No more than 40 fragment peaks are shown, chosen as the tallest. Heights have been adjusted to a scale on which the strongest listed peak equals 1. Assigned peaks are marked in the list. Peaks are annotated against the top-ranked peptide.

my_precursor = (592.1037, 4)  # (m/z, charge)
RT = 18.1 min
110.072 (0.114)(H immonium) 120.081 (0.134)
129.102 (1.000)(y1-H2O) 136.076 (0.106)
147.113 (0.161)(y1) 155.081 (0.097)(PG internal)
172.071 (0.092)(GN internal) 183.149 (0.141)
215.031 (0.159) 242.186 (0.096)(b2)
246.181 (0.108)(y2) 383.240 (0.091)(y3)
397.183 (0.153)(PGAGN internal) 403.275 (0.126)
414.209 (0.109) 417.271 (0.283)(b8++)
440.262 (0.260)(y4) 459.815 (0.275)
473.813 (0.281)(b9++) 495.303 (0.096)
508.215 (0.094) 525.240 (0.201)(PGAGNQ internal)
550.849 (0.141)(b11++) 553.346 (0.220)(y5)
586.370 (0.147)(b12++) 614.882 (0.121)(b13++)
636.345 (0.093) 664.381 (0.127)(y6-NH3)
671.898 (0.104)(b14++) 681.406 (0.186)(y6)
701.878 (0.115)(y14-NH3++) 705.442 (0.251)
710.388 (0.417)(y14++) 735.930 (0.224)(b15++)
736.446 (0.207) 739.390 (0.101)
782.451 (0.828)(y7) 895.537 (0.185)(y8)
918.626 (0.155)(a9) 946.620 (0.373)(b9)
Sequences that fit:
- LKAGRPIPIPGAGNQITQLGHVK, 99%
Mods: none
Precursor mass error: +4.4 ppm
Matched intensity: 77%
Bonds covered: 15 of 22
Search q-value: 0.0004
Protein match: NAD-dependent epimerase/dehydratase domain-containing protein (LOC100821428, I1IIN2)
Location: 229-251
Measured neutral mass: 2364.386 Da

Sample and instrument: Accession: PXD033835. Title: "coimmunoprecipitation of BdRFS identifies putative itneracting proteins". The sample material stems from Brachypodium distachyon. Co-IP eluates run briefly on 12.5% SDS-PAGE, excised as single band, reduced, alkylated, in-gel trypsin digested; nanoLC on C18 PepMap 25 cm, 30 min gradient; Q Exactive HF-X top-15 DDA with HCD. Sample details: material: leaf; health: healthy; extract: co-immunoprecipitation eluate, in-gel trypsin digest. Peptides were generated by digestion with trypsin. Fragmentation was carried out by HCD.